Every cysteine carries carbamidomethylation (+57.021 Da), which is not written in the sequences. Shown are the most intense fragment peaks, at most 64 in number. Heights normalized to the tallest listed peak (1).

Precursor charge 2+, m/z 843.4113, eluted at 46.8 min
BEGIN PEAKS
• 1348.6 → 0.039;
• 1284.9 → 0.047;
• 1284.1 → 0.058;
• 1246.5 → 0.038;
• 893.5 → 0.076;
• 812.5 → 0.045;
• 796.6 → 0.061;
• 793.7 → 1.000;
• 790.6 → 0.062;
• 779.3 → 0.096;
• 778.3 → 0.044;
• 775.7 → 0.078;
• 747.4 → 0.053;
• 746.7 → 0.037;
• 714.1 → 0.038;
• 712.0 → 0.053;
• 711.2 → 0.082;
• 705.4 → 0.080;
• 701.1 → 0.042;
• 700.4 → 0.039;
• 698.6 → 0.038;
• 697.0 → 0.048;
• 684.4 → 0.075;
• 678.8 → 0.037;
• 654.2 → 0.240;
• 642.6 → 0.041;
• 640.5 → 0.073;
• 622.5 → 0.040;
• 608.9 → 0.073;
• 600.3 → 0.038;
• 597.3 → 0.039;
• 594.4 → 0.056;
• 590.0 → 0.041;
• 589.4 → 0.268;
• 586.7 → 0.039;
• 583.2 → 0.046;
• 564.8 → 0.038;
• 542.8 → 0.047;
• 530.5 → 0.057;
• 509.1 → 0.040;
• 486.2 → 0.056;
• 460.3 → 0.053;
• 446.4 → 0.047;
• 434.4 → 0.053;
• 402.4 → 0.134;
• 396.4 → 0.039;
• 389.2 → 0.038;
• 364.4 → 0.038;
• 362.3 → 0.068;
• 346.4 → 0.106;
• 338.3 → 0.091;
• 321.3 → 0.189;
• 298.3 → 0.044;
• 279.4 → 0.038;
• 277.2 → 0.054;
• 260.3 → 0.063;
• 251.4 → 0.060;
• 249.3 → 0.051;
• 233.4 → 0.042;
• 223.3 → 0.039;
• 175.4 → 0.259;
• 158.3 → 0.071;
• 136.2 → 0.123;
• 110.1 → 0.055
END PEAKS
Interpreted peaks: 175.4: y1 | 338.3: y2 | 793.7: y7 | 589.4: y10^2 | 654.2: y11^2 | 251.4: b2 | 622.5: b5 | 893.5: b7 | 1348.6: b12 | 158.3: y1-17 | 321.3: y2-17 | 434.4: y3-17 | 775.7: y7-18 | 233.4: b2-18 | 362.3: b3-18 | 223.3: a2 | 594.4: a5
Putative IDs:
1) YSEELRDPSSALYR (0.99)
Error: +1.4 ppm
Cleavages seen: 7 of 13
Source protein: Interphotoreceptor matrix proteoglycan 2 (Impg2, Q80XH2)
Organism: Mus musculus
Precursor neutral mass: 1684.808 Da
Stretches of unproven order: Y1-S2, R6-D7, P8-L12

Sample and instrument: The study covers Homo sapiens and Mus musculus. Conditions of this sample: genotype: Abca4-/-Rdh8-/- double knockout; material: retina. The peptides result from digestion with trypsin. The instrument was Orbitrap Fusion Lumos, and the fragmentation method was HCD. Fragment masses are of low resolution, good to about 0.5 m/z.